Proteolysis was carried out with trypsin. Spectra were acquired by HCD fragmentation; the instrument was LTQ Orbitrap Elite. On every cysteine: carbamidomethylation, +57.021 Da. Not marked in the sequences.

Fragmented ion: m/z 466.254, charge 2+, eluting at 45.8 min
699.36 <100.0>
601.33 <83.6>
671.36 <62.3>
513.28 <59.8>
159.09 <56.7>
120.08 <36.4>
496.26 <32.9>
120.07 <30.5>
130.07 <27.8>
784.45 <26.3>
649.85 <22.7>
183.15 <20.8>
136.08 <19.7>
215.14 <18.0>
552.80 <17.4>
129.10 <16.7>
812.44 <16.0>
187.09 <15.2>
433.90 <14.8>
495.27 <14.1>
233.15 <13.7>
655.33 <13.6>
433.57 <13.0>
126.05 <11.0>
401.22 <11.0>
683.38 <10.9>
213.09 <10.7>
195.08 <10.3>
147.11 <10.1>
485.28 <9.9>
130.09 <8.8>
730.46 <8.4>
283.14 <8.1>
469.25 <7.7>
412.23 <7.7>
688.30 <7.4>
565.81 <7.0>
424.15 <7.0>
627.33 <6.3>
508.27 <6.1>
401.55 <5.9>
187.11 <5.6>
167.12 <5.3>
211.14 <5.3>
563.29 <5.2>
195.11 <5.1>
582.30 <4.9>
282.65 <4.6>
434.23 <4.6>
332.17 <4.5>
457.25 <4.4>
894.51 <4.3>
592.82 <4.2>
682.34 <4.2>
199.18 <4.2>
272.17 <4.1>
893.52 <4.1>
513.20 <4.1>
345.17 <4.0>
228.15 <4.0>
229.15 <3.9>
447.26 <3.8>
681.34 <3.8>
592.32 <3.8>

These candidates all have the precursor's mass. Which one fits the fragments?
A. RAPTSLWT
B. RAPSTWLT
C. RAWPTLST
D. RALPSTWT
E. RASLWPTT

B. Number of matched b and y ions: 4 for A, 7 for B, 3 for C, 3 for D and 3 for E.

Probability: 0.98
Fragment annotation:
b6 699.36
a6 671.36
b5 513.28
immonium W 159.09
y1 120.07
a7 784.45
y2-H2O 215.14
b7 812.44
b5-H2O 495.27
y2 233.15
y3-H2O 401.22
a5 485.28
b4 412.23
precursor-H2O^2 457.25
b2 228.15
b6-H2O 681.34